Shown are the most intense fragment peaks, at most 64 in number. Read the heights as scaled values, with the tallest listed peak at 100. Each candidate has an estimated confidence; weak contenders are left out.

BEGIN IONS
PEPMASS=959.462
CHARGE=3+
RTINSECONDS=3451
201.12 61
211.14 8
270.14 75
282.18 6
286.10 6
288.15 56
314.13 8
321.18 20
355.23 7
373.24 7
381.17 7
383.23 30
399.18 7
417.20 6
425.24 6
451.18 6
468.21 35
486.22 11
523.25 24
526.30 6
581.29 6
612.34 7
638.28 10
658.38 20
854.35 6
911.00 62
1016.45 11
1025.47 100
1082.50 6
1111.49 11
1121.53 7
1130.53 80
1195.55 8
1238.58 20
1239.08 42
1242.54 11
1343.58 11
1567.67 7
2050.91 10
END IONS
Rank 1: SLSISEPIPIASNSHTMGSLTDDAMSSK
Confidence: 90%
Modified residues: none
Chemical formula: C119H198N32O46S2
Monoisotopic mass: 2875.3579 Da
Bond coverage: 13 of 27
Source protein: GTPase-activating protein BEM2/IPL2 (BEM2, P39960)
Location: 922-949
Assigned peaks: y20^2 (1025.47), y22^2 (1130.53), b3-18 (270.14), b2 (201.12), b3 (288.15), y24^2+i (1239.08), b4-18 (383.23), y5 (523.25), y24^2 (1238.58), y3 (321.18), y13 (1343.58), y20-18^2 (1016.45), y11 (1111.49), y12 (1242.54), y6 (638.28), int. SEP (314.13), int. PI (211.14), y15 (1567.67), y22-18^2 (1121.53), int. SISE (417.20), y8 (854.35), int. PIA (282.18)

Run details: The sample comes from Saccharomyces cerevisiae. Experimental condition: strain: BY4741; material: cells; genotype: ARD1-protein A tagged; treatment: bait Ard1p (NatA); extract: IgG affinity purification of translating ribosomes (sel-TRAP). Proteins were digested with trypsin. Fragmentation by HCD; spectra measured on Q Exactive.